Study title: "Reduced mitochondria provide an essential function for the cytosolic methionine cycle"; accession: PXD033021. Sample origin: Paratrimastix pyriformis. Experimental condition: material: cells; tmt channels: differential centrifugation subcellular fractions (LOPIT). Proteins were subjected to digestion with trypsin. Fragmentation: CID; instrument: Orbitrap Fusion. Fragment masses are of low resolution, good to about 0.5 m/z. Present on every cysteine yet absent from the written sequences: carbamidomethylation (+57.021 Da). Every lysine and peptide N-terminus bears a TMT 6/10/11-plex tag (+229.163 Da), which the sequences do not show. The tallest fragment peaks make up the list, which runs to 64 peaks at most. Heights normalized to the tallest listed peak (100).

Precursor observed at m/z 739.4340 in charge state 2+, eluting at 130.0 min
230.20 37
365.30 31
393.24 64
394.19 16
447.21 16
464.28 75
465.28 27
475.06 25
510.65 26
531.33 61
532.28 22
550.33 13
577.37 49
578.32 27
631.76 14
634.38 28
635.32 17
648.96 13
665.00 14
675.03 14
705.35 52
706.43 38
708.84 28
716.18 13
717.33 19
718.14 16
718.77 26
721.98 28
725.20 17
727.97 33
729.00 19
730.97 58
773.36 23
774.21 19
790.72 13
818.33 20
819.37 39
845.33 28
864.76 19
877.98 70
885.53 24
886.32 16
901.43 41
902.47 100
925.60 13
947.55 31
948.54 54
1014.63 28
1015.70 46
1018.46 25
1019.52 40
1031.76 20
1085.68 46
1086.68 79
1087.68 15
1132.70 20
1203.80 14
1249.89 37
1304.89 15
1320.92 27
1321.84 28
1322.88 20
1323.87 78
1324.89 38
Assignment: YALGALEALATR
Match probability: 99%
Formula: C64[13C]4H113N16[15N]O19; Matched intensity: 31%; From protein: Non-SMC condensin II complex subunit D3 L homeolog (PAPYR_733, A0ABQ8V0W3); Measured neutral mass: 1476.853 Da; Order not shown by the fragments: L6-E7, L9-R12
Annotated peaks: 464.28 [b2], 393.24 [b1], 531.33 [y5], 705.35 [b5], 577.37 [b3], 1085.68 [y11], 901.43 [y9], 365.30 [a1], 947.55 [b7], 634.38 [b4], 1014.63 [y10], 465.28 [b2 isotope], 1018.46 [b8], 773.36 [y7], 532.28 [y5 isotope], 394.19 [b1 isotope]